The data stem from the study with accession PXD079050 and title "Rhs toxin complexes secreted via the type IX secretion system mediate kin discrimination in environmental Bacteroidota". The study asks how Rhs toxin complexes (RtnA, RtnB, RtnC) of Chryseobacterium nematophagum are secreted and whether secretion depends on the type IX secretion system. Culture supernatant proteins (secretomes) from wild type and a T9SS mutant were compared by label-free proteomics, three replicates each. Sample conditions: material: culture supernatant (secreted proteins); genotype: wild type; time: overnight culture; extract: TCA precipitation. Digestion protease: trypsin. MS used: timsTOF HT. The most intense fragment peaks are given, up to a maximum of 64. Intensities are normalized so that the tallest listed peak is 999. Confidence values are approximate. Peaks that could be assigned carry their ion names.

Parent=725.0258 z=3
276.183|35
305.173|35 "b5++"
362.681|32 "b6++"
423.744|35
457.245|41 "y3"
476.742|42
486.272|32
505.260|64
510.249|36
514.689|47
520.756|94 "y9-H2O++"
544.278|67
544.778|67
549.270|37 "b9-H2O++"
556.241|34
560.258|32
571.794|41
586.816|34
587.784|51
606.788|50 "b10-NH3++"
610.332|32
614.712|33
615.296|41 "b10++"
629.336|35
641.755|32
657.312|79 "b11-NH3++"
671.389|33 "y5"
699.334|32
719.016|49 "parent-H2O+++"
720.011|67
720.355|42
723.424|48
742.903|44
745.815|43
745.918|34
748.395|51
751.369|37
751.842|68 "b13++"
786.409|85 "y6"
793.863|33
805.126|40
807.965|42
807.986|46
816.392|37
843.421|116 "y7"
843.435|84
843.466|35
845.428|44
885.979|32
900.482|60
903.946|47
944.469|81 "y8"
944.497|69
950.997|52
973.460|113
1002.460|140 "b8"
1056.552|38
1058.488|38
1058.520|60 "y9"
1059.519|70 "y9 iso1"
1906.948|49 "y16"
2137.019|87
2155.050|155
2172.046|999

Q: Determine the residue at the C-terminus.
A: K (lysine).

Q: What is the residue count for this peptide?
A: 18 amino acid residues.

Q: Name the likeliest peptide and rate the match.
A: HETKLDDYLNTGDLTFYK (confidence 99%)